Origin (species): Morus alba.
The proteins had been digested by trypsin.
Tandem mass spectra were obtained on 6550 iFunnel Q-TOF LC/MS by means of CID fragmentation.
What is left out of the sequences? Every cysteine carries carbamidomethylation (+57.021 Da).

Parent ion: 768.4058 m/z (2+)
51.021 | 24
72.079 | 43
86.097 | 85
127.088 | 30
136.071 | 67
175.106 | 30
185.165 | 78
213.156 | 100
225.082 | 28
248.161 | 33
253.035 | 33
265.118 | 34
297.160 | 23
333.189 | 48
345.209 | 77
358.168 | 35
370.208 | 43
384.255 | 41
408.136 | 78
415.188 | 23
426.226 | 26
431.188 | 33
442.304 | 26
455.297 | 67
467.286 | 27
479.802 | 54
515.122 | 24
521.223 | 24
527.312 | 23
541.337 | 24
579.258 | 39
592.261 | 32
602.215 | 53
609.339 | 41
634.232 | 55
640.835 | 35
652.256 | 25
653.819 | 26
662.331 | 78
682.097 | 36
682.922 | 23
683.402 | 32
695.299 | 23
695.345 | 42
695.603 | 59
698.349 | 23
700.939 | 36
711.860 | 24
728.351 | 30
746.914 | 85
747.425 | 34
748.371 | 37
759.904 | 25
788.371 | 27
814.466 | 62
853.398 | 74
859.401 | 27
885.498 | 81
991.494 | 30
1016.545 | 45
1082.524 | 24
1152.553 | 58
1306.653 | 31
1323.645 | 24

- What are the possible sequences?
  IVK[Carbamyl]ADIEDYLASR 90%

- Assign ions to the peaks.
  y3: 333.189
y5: 609.339
y7: 853.398
y10: 1152.553
y11: 1323.645
y11²⁺: 662.331
y12²⁺: 711.860
b2: 213.156
b3: 384.255
b4: 455.297
b6: 683.402
y11-NH3: 1306.653
y11-NH3²⁺: 653.819
a2: 185.165
precursor-NH3²⁺: 759.904
int(K[Carbamyl]AD): 358.168
int(EDY): 408.136
int(IEDY): 521.223
immonium V: 72.079
immonium L/I: 86.097